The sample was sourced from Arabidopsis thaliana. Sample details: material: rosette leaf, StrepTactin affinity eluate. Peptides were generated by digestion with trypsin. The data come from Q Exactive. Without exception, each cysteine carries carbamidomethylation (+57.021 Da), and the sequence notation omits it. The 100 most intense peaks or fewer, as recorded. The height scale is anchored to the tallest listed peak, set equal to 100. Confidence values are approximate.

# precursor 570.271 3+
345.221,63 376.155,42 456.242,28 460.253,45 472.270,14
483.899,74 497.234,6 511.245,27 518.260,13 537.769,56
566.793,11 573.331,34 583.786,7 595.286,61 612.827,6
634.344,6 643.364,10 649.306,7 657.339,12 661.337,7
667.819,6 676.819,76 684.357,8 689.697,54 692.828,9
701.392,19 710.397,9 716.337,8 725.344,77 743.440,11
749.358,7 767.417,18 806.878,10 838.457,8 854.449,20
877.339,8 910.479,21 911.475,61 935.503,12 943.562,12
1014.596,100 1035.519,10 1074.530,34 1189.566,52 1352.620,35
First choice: SATPYDYGSGHLN[Deamidated]LGR (98%)
PTMs: deamidation on N13
Chemical formula: C74H109N21O26
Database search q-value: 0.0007
Protein match: Subtilisin-like protease SBT1.6 (SBT1.6, O49607)
Location: 589-604
Species: Arabidopsis thaliana
Precursor neutral mass: 1707.791 Da
Residues whose order the peaks leave open: S1-T3, L14-R16
Assignments:
345.221,y(3)+
456.242,y(9)++
460.253,y(4)+
483.899,y(13)+++
537.769,y(10)++
573.331,y(5)+
595.286,y(11)++
667.819,y(12)-H2O++
676.819,y(12)++
710.397,y(6)+
716.337,y(13)-H2O++
725.344,y(13)++
767.417,y(7)+
854.449,y(8)+
911.475,y(9)+
1074.530,y(10)+
1189.566,y(11)+
1352.620,y(12)+